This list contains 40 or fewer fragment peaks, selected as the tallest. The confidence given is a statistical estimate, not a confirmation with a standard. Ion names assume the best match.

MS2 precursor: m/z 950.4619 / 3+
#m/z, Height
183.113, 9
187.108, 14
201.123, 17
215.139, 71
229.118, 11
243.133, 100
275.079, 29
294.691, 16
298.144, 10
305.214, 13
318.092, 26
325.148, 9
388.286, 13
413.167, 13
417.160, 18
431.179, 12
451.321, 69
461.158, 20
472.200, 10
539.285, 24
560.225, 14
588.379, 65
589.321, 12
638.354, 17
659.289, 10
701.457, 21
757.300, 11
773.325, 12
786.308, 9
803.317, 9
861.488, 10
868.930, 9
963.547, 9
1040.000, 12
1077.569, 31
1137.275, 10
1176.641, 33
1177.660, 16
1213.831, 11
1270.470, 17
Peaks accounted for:
451.321 → y1
588.379 → y2
294.691 → y2^2
701.457 → y3
861.488 → y4
1077.569 → y6
539.285 → y6^2
1176.641 → y7
638.354 → y8^2
243.133 → b2
659.289 → b6
215.139 → a2
187.108 → internal VS
201.123 → internal EV-CO
229.118 → internal EV
275.079 → internal C[Carbamidomethyl]N
318.092 → internal SDD
417.160 → internal VSDD
431.179 → internal EVSD
461.158 → internal C[Carbamidomethyl]NW
472.200 → internal DLEN
560.225 → internal VC[Carbamidomethyl]NW
305.214 → cleaved tag
Possible peptides:
1. LEVSDDLENVC[Carbamidomethyl]NWVVDTC[Carbamidomethyl]LHK[TMTpro] [high]
Modifications: carbamidomethylation on C11, carbamidomethylation on C18 and a TMTpro tag on K21
Elemental formula: C116[13C]7H194N30[15N]2O41S2
Theoretical neutral mass: 2848.3696 Da
Mass error: -2.0 ppm
Matched intensity: 77%
Bonds covered: 9 of 20
Protein: Protein phosphatase 1B (PPM1B, O75688)
Location: 262-282
Organism: Homo sapiens
Neutral mass: 2848.364 Da

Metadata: Sample species: Homo sapiens. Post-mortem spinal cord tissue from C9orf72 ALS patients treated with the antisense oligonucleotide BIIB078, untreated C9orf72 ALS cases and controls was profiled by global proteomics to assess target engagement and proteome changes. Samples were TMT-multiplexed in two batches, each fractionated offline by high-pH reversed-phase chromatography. Sample conditions: run type: fraction series; material: spinal cord tissue; extract: high-pH reversed-phase peptide fraction; fraction: 60. The protease used was trypsin. For these measurements the instrument was Orbitrap Astral and fragmentation was done by HCD.